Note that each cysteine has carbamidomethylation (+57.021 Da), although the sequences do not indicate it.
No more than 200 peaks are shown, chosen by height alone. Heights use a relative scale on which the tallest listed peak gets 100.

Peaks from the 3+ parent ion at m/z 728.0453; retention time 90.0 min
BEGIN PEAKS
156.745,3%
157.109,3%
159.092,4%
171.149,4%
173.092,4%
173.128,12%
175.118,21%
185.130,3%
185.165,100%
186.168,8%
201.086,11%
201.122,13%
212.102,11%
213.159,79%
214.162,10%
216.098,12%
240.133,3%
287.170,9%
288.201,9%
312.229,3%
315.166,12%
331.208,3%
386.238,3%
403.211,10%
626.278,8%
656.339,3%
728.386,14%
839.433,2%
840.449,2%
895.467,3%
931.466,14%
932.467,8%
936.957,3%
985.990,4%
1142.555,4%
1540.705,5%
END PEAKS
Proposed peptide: IVVTGGVPNIGEDWWRPMR, 90%
PTMs: none
Chemical formula: C99H152N28O26S
Error: -0.6 ppm
Matched intensity: 78%
Identified fragments: [(157.109, "y1-H2O"), (159.092, "immonium W"), (173.128, "int. VT-CO"), (175.118, "y1"), (185.165, "a2"), (186.168, "a2+i"), (201.122, "int. VT"), (212.102, "int. PN"), (213.159, "b2"), (214.162, "b2+i"), (216.098, "int. TGG"), (312.229, "b3"), (315.166, "int. VTGG"), (403.211, "y3"), (626.278, "int. PNIGED"), (931.466, "y6"), (932.467, "y6+i")]

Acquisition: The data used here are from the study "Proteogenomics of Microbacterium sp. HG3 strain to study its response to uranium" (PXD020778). Sample species: Microbacterium sp. Recorded for this sample: strain: HG3. Protease used: trypsin. The spectra were recorded on Q Exactive HF.